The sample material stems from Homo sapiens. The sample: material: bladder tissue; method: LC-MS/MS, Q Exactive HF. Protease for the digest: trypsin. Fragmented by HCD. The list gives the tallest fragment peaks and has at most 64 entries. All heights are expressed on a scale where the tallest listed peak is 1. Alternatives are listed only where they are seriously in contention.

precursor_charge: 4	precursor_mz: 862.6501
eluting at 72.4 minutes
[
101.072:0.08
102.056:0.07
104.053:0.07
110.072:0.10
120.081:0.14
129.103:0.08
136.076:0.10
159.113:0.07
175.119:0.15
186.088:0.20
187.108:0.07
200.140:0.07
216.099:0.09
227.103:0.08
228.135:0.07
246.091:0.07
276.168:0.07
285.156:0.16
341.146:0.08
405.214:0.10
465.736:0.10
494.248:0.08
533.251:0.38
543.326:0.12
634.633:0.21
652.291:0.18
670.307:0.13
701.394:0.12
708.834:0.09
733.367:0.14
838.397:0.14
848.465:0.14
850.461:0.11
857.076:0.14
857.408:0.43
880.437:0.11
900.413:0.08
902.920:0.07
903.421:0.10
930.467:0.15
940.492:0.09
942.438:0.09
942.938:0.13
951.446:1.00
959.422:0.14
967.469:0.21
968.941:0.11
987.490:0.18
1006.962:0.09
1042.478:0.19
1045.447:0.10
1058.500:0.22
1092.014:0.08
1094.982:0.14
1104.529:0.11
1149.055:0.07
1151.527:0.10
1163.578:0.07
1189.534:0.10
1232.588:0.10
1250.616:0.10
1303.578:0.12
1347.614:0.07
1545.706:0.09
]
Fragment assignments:
mz,ion
951.446,y16(2+)
533.251,y4
1058.500,b9
967.469,y8
634.633,y16(3+)
652.291,b11(2+)
175.119,y1
120.081,immonium F
733.367,y6
838.397,y14(2+)
959.422,b8
942.938,y16-17(2+)
670.307,internal PENTLD
1303.578,b11
880.437,y7
1104.529,y9
1189.534,b10
136.076,immonium Y
110.072,immonium H
1232.588,y10
903.421,y15(2+)+i
942.438,y16-18(2+)
708.834,b12(2+)
1006.962,y17-18(2+)
216.099,internal NT
1545.706,b13
227.103,internal EP
101.072,immonium Q
341.146,internal PEN
104.053,immonium M
228.135,internal NL
1347.614,y11
902.920,y15(2+)
102.056,immonium E
200.140,internal NL-28
246.091,internal MN
159.113,a2
187.108,b2
Sequence: VSNTQYHEVMNLEPENTLDQHSFSLPTC(cam)R isolated at M+1
Match confidence: 90%
Modifications: carbamidomethylation on C28 | Formula: C146H224N42O51S2 | Explained intensity: 62% | From protein: Centromere/kinetochore protein zw10 homolog (ZW10, O43264) | Protein positions: 450-478 | Neutral mass: 3446.571 Da (M+1 peak) | Order not shown by the fragments: V1-S2, N3-E8, N16-L18, S24-L25, P26-C28